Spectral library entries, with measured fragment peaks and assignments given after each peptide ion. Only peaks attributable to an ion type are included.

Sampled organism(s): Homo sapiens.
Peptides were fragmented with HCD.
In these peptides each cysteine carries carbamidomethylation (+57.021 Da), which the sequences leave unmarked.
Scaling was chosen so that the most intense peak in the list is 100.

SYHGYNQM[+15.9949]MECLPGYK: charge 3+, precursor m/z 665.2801
BEGIN PEAKS
147.113/11.9% [y(1)]
223.108/9.0% [a(2)]
310.176/12.0% [y(2)]
318.145/10.0% [PGY internal]
367.198/10.9% [y(3)]
388.161/9.9% [b(3)]
417.165/13.3% [b(7)-NH3²⁺]
425.678/9.8% [b(7)²⁺]
445.183/9.9% [b(4)]
464.250/100.0% [y(4)]
490.681/9.8% [b(8)-NH3²⁺]
499.193/11.5% [b(8)²⁺]
577.337/12.6% [y(5)]
608.244/8.0% [b(5)]
722.290/15.1% [b(6)]
737.365/33.2% [y(6)]
848.397/8.0% [y(7)-H2O]
850.348/23.6% [b(7)]
866.408/30.4% [y(7)]
997.445/37.5% [y(8)]
END PEAKS
Match probability: 98%

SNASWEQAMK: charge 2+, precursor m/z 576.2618
BEGIN PEAKS
84.045/4.3% [Imm-E-H2O]
84.081/16.0% [Imm-K-NH3]
129.102/18.3% [y(1)-H2O]
130.086/19.3% [y(1)-NH3]
147.113/27.4% [y(1)]
159.091/14.0% [Imm-W]
174.087/8.2% [a(2)]
185.055/20.8% [b(2)-NH3]
202.082/100.0% [b(2)]
256.092/8.1% [b(3)-NH3]
273.119/21.8% [b(3)]
278.152/8.1% [y(2)]
343.125/4.2% [b(4)-NH3]
349.190/15.6% [y(3)]
477.248/13.3% [y(4)]
515.226/4.4% [WEQA internal]
588.279/4.1% [y(5)-H2O]
606.291/25.4% [y(5)]
792.369/34.0% [y(6)]
879.406/33.8% [y(7)]
950.436/18.3% [y(8)]
END PEAKS
Match probability: 99%

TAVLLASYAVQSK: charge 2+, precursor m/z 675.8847
BEGIN PEAKS
145.097/17.0% [a(2)]
173.092/54.3% [b(2)]
185.165/9.5% [VL-CO internal]
213.159/13.7% [VL internal]
227.174/5.8% [LL internal]
234.145/8.7% [y(2)]
272.160/73.4% [b(3)]
322.139/6.7% [ASY internal]
344.192/9.6% [y(3)-H2O]
345.176/8.0% [y(3)-NH3]
362.202/20.8% [y(3)]
367.234/8.4% [b(4)-H2O]
393.174/8.5% [ASYA internal]
461.272/17.2% [y(4)]
498.329/6.9% [b(5)]
532.307/15.2% [y(5)]
695.373/19.2% [y(6)]
782.403/56.9% [y(7)]
853.440/100.0% [y(8)]
966.524/68.5% [y(9)]
1079.606/42.0% [y(10)]
1178.687/8.5% [y(11)]
END PEAKS
Match probability: 99%